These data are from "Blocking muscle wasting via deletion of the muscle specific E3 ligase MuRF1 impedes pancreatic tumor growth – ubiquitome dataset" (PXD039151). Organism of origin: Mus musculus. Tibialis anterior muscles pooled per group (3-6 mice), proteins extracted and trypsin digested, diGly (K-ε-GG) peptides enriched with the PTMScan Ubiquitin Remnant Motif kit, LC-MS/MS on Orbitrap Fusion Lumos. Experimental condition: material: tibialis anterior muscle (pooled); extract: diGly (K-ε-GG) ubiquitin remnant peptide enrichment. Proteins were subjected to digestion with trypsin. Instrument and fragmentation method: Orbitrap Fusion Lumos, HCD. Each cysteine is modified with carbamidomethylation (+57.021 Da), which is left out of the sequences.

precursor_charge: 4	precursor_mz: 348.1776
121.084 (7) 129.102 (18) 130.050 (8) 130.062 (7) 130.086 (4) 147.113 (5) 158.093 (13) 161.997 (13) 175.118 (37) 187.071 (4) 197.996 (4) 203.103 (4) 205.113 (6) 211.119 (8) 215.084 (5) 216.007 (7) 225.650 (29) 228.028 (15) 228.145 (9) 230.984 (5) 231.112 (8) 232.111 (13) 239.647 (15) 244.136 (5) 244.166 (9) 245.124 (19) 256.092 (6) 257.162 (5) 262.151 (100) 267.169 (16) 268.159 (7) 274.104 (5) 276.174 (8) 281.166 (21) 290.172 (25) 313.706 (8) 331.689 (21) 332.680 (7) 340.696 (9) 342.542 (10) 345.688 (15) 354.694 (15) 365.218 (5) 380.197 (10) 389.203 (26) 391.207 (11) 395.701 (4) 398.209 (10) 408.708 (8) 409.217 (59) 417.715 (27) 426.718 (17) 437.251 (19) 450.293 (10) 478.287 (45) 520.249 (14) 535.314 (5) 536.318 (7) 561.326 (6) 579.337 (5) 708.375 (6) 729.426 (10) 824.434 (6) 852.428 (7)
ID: ARLHTESGEFSR (99%)
Formula: C58H92N20O20
Calculated mass: 1388.6797 Da
Backbone bonds with an ion: 9 of 11
Protein match: Myosin-4 (Myh4, Q5SX39)
Position in protein: 1282-1293
Measured neutral mass: 1388.681 Da
Peak identities:
| m/z | ion |
|---|---|
| 175.118 | y(1) |
| 262.151 | y(2) |
| 409.217 | y(3) |
| 205.113 | y(3) 2+ |
| 228.145 | b(2) |
| 478.287 | b(4) |
| 239.647 | b(4) 2+ |
| 579.337 | b(5) |
| 290.172 | b(5) 2+ |
| 708.375 | b(6) |
| 354.694 | b(6) 2+ |
| 398.209 | b(7) 2+ |
| 852.428 | b(8) |
| 426.718 | b(8) 2+ |
| 158.093 | y(1)-NH3 |
| 244.136 | y(2)-H2O |
| 245.124 | y(2)-NH3 |
| 391.207 | y(3)-H2O |
| 520.249 | y(4)-H2O |
| 211.119 | b(2)-NH3 |
| 561.326 | b(5)-H2O |
| 281.166 | b(5)-H2O 2+ |
| 345.688 | b(6)-H2O 2+ |
| 389.203 | b(7)-H2O 2+ |
| 417.715 | b(8)-H2O 2+ |
| 450.293 | a(4) |
| 824.434 | a(8) |
| 187.071 | internal GE |
| 256.092 | internal ESG-H2O |
| 274.104 | internal ESG |